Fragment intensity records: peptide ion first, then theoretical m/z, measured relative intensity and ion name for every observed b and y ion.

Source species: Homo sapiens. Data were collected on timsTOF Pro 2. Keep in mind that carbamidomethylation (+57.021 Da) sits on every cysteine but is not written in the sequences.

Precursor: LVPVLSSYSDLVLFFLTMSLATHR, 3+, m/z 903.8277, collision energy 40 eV
add_peak(310.213, 624) [b3]
add_peak(409.281, 282) [b4]
add_peak(413.226, 365) [y3]
add_peak(458.737, 529) [y8²⁺]
add_peak(484.263, 306) [y4]
add_peak(522.365, 235) [b5]
add_peak(588.813, 612) [y10²⁺]
add_peak(597.347, 482) [y5]
add_peak(609.397, 177) [b6]
add_peak(684.379, 282) [y6]
add_peak(696.429, 541) [b7]
add_peak(768.424, 1000) [y13²⁺]
add_peak(815.419, 282) [y7]
add_peak(859.492, 177) [b8]
add_peak(916.467, 271) [y8]
add_peak(925.995, 506) [y16²⁺]
add_peak(1007.527, 282) [y17²⁺]
add_peak(1029.551, 129) [y9]
add_peak(1051.043, 412) [y18²⁺]
add_peak(1061.551, 341) [b10]
add_peak(1094.559, 624) [y19²⁺]
add_peak(1151.101, 329) [y20²⁺]
add_peak(1174.635, 247) [b11]
add_peak(1176.619, 412) [y10]
add_peak(1200.635, 129) [y21²⁺]
add_peak(1323.688, 588) [y11]
add_peak(1436.772, 271) [y12]

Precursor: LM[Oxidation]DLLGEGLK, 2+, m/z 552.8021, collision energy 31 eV
add_peak(317.218, 354) [y3]
add_peak(376.154, 317) [b3]
add_peak(446.261, 561) [y4]
add_peak(489.238, 524) [b4]
add_peak(503.282, 720) [y5]
add_peak(602.322, 646) [b5]
add_peak(616.366, 1000) [y6]
add_peak(729.451, 659) [y7]
add_peak(844.477, 866) [y8]
add_peak(991.513, 317) [y9]

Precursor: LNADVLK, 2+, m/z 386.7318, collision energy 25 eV
add_peak(228.134, 251) [b2]
add_peak(260.197, 358) [y2]
add_peak(299.171, 208) [b3]
add_peak(359.265, 519) [y3]
add_peak(414.198, 246) [b4]
add_peak(474.292, 112) [y4]
add_peak(513.267, 262) [b5]
add_peak(545.329, 583) [y5]
add_peak(659.372, 1000) [y6]

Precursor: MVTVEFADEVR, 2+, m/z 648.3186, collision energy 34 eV
add_peak(231.116, 555) [b2]
add_peak(274.187, 290) [y2]
add_peak(332.164, 206) [b3]
add_peak(403.230, 387) [y3]
add_peak(431.232, 297) [b4]
add_peak(518.257, 232) [y4]
add_peak(560.275, 71) [b5]
add_peak(589.294, 606) [y5]
add_peak(736.362, 839) [y6]
add_peak(865.405, 1000) [y7]
add_peak(964.473, 65) [y8]
add_peak(1065.521, 258) [y9]
add_peak(1164.589, 168) [y10]

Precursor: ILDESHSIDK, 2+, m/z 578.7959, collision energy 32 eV
add_peak(262.140, 600) [y2]
add_peak(342.202, 767) [b3]
add_peak(462.256, 867) [y4]
add_peak(471.245, 700) [b4]
add_peak(599.315, 1000) [y5]
add_peak(686.347, 333) [y6]
add_peak(782.368, 500) [b7]
add_peak(815.389, 400) [y7]
add_peak(930.416, 450) [y8]
add_peak(1010.479, 383) [b9]
add_peak(1043.500, 833) [y9]

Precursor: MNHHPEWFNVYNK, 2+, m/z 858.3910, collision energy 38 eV
add_peak(261.156, 684) [y2]
add_peak(383.150, 404) [b3]
add_peak(424.219, 1000) [y3]
add_peak(520.208, 754) [b4]
add_peak(617.261, 597) [b5]
add_peak(746.304, 877) [b6]

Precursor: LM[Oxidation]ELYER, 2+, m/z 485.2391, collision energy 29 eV
add_peak(261.127, 95) [b2]
add_peak(304.162, 161) [y2]
add_peak(390.169, 341) [b3]
add_peak(467.225, 304) [y3]
add_peak(503.253, 83) [b4]
add_peak(580.309, 319) [y4]
add_peak(709.352, 1000) [y5]
add_peak(795.359, 100) [b6]
add_peak(856.387, 302) [y6]

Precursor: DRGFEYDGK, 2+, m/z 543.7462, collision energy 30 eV
add_peak(204.134, 258) [y2]
add_peak(319.161, 546) [y3]
add_peak(476.225, 485) [b4]
add_peak(482.225, 619) [y4]
add_peak(605.268, 1000) [b5]
add_peak(611.267, 124) [y5]
add_peak(768.331, 742) [b6]
add_peak(883.358, 742) [b7]
add_peak(940.380, 247) [b8]

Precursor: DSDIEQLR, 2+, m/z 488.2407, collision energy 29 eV
add_peak(288.203, 542) [y2]
add_peak(318.093, 271) [b3]
add_peak(416.262, 500) [y3]
add_peak(545.304, 542) [y4]
add_peak(658.388, 688) [y5]
add_peak(773.415, 1000) [y6]

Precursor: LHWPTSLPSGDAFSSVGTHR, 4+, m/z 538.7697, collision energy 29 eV
add_peak(251.150, 822) [b2]
add_peak(312.178, 402) [y2]
add_peak(318.169, 290) [b5²⁺]
add_peak(413.226, 346) [y3]
add_peak(437.230, 458) [b3]
add_peak(470.247, 701) [y4]
add_peak(481.246, 336) [y9²⁺]
add_peak(567.270, 439) [y11²⁺]
add_peak(569.315, 486) [y5]
add_peak(610.786, 860) [y12²⁺]
add_peak(635.330, 215) [b5]
add_peak(656.347, 505) [y6]
add_peak(659.313, 1000) [y13²⁺]
add_peak(705.346, 430) [b13²⁺]
add_peak(715.855, 486) [y14²⁺]
add_peak(722.362, 804) [b6]
add_peak(743.379, 327) [y7]
add_peak(835.446, 93) [b7]
add_peak(890.448, 327) [y8]
add_peak(961.485, 215) [y9]
add_peak(1220.565, 430) [y12]

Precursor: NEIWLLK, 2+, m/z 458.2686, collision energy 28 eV
add_peak(244.093, 378) [b2]
add_peak(260.197, 878) [y2]
add_peak(373.281, 1000) [y3]
add_peak(543.256, 324) [b4]
add_peak(559.360, 662) [y4]
add_peak(672.444, 595) [y5]
add_peak(769.424, 716) [b6]
add_peak(801.487, 135) [y6]